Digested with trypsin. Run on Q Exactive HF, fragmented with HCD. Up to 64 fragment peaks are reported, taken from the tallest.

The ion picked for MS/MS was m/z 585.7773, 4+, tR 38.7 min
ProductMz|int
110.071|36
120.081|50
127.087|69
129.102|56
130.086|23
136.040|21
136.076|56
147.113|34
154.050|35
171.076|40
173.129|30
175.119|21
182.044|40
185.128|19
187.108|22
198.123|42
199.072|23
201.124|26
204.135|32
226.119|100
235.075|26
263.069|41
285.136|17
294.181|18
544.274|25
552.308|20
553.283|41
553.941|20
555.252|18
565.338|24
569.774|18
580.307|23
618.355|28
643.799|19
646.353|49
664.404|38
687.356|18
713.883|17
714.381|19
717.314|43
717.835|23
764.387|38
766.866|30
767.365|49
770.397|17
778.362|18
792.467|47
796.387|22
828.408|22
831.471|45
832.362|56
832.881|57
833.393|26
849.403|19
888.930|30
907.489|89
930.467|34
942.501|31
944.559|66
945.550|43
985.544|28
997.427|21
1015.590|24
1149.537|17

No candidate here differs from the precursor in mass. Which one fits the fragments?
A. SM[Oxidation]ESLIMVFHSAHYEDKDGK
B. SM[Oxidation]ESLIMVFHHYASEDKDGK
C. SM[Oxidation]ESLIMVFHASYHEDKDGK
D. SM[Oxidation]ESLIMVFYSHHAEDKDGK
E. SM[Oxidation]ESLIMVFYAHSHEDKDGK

B
Counting the matched b and y ions gives 9 for A, 11 for B, 9 for C, 8 for D and 8 for E.

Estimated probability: 90%
What each peak is: H immonium (110.07), F immonium (120.08), y1-H2O (129.10), y1-NH3 (130.09), Y immonium (136.08), y1 (147.11), b2-CH4SO (171.08), y2-NH3 (187.11), y2 (204.14), b2 (235.08), y5-H2O (544.27), y14+++ (555.25), precursor-CH4SO++++ (569.77), y11++ (643.80), y12++ (717.31), y13++ (766.87), y13++ M+1 (767.37), y7 (778.36), y8-NH3 (832.36), y8 (849.40), y15++ (888.93), y10 (1149.54)
Further peaks fit a co-eluting peptide: DM[Oxidation]DGAVTGLFK [z=2] - b2 (263.07), y2 (294.18), y5 (565.34), y6 (664.40), y8 (792.47), y9 (907.49)